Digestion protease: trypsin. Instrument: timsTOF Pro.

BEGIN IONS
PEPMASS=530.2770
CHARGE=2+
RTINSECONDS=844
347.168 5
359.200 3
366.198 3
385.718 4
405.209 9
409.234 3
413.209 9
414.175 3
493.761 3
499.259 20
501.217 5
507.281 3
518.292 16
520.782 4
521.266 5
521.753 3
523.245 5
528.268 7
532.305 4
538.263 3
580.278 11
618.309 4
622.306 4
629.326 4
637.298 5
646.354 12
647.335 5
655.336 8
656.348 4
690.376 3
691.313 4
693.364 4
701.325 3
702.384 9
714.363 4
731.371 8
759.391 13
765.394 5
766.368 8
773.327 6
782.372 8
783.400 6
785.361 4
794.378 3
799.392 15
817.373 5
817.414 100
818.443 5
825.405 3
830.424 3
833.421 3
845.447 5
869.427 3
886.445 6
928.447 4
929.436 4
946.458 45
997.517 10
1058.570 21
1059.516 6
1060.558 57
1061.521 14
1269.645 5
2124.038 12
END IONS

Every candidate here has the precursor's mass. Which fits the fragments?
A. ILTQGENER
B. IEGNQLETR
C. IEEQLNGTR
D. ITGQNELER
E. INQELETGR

B
Matched b and y ion counts: 1 for A, 6 for B, 2 for C, 1 for D and 1 for E.

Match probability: 0.99
Fragment annotation: y7 817.41, y8 946.46, y4 518.29, y5 646.35, y3 405.21, b6 655.34, b7-H2O 766.37, prec-H2O(2+) 521.27, y5-NH3 629.33, y8-H2O 928.45, y8-NH3 929.44